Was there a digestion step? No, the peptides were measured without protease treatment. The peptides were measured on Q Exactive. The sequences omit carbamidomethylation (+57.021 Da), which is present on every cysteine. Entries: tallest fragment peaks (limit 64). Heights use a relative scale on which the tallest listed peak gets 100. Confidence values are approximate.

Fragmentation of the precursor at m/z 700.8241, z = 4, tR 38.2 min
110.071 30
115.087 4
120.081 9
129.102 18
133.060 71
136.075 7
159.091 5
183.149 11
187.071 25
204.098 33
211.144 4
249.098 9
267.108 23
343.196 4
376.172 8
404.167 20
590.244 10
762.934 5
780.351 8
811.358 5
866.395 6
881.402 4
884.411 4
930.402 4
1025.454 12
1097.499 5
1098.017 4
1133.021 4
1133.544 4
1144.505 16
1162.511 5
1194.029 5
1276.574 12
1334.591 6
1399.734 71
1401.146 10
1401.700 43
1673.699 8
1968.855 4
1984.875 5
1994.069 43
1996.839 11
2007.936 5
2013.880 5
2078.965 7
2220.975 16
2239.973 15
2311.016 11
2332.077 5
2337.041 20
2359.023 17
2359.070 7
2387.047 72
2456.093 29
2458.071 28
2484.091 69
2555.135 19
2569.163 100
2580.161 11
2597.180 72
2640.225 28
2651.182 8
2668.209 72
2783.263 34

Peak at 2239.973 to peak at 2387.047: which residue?
The spacing of 147.074 matches phenylalanine (F), whose residue mass is 147.068.

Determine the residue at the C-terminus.
It is asparagine (N).

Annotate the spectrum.
133.060: y1 +N
204.098: y2 +A
267.108: b2 +[Acetyl]-SH
404.167: b3 +H
590.244: b4 +W
1025.454: b8
1162.511: b9 +H
1673.699: b14
930.402: b15^2+ +W
1996.839: b16 +H
2239.973: b18 +KD
2387.047: b19 +F
1194.029: b19^2+
2484.091: b20 +P
2597.180: b21 +I
866.395: b21^3+
2668.209: b22 +A
187.071: y2-NH3
1097.499: y19-NH3^2+
249.098: b2-H2O
1144.505: b9-H2O
2580.161: b21-NH3
2651.182: b22-NH3
376.172: a3
1968.855: a16
2456.093: a20
2640.225: a22
183.149: int(PI-CO)
211.144: int(PI)
110.071: H immonium
120.081: F immonium
136.075: Y immonium
159.091: W immonium

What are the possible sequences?
[Acetyl]-SHHWGYSKHNGPENWHKDFPIAN
Match confidence: 0.99

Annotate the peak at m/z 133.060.
The annotation at m/z 133.060 is y1, which stands for the last residue (N), charge 1+.

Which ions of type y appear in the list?
y1 and y2.